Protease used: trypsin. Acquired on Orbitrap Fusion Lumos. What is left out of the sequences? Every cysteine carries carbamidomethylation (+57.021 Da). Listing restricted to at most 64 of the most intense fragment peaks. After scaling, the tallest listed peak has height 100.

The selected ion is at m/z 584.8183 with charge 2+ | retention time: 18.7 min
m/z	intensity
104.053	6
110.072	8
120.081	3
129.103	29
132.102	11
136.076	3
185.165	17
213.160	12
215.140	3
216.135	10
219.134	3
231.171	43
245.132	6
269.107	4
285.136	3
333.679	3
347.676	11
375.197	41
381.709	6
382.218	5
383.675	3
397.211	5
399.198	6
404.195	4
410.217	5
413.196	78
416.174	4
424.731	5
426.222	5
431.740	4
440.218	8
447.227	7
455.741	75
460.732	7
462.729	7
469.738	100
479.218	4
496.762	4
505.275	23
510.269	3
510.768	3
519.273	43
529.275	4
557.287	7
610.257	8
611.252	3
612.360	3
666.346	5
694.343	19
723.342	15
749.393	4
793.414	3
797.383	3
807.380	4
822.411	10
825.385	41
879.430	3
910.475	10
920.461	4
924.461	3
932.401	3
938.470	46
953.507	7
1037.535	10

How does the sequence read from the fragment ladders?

A precursor at m/z 584.8183 with charge 2+ means a neutral mass of 1167.622 Da.

y series, C-terminal end first, starting from the mass of water plus a proton (19.018):
y1 132.102: +113.084 = L/I
y2 231.171: +99.069 = V
y? 612.360: +381.189 = a stretch that the mass alone does not identify
y? 953.507: +341.147 = a stretch that the mass alone does not identify
From the last y ion to the whole peptide (MH+): 215.12 = a gap (could be K + S, in either order)

Reading the b ions from the N-terminus, with a proton (1.007) as the start:
b2 216.135: +215.128 = a gap (could be K + S, in either order)
b4 410.217: +194.082 = a gap (could be G + H, in either order)
b5 557.287: +147.070 = F
b6 694.343: +137.056 = H
b7 825.385: +131.042 = M
b8 938.470: +113.085 = L/I
b9 1037.535: +99.065 = V
From the last b ion to the whole peptide (MH+ - H2O): 113.08 = L/I

Together the steps give [gap 215.128][gap 194.082]FHMLVL, with each open stretch written as its mass. Any L could be I.

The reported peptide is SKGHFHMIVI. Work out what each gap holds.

The gap of 215.128 is SK, calculated 215.127.
The gap of 194.082 is GH, calculated 194.080.
The whole peptide comes to 1167.622 Da, against 1167.622 measured.

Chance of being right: 0.99
Explained peaks:
  469.738 b8²⁺
  413.196 b7²⁺
  938.470 b8
  519.273 b9²⁺
  231.171 y2
  825.385 b7
  694.343 b6
  213.160 y2-H2O
  347.676 b6²⁺
  132.102 y1
  216.135 b2
  910.475 a8
  1037.535 b9
  110.072 immonium H
  557.287 b5
  460.732 b8-H2O²⁺
  953.507 y8
  245.132 int MI
  104.053 immonium M
  410.217 b4
  382.218 a4
  666.346 a6
  807.380 b7-H2O
  416.174 int FHM
  479.218 int GHFH
  404.195 b7-H2O²⁺
  269.107 int HM
  920.461 b8-H2O
  120.081 immonium F
  612.360 y5
  510.768 b9-H2O²⁺+i
  285.136 int HF
  510.269 b9-H2O²⁺